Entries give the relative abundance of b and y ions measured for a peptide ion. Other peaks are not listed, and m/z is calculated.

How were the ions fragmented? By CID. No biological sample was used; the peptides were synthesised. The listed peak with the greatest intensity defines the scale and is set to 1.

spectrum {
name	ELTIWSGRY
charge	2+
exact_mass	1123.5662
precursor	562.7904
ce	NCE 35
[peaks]
182.081;0.03 y1
243.134;0.04 b2
338.182;0.01 y2
344.182;0.05 b3
391.203;0.02 y6++
395.204;0.17 y3
441.727;0.03 y7++
457.266;0.07 b4
472.253;0.06 b8++
482.236;0.49 y4
643.345;0.05 b5
668.315;1.00 y5
730.377;0.03 b6
781.399;0.13 y6
882.447;0.17 y7
943.500;0.06 b8
}

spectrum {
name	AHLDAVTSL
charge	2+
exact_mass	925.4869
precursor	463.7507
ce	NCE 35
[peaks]
219.111;0.02 b4++
219.134;0.47 y2
320.182;0.55 y3
354.687;0.03 b7++
398.203;0.14 b8++
419.250;0.05 y4
437.214;0.05 b4
508.251;0.07 b5
607.320;1.00 b6
708.367;0.79 b7
795.400;0.40 b8
}

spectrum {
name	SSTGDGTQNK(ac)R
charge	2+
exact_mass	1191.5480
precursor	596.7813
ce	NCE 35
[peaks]
175.119;0.02 y1
276.119;0.03 b3
333.140;0.03 b4
345.224;0.10 y2
373.201;0.01 y6++
430.715;0.06 y7++
448.167;0.09 b5
459.267;0.16 y3
505.189;0.06 b6
509.725;0.25 b10++
553.265;0.05 y10++
587.326;1.00 y4
606.237;0.01 b7
688.374;0.03 y5
734.295;0.07 b8
745.395;0.11 y6
848.338;0.01 b9
860.422;0.08 y7
917.444;0.18 y8
1018.491;0.07 y9
}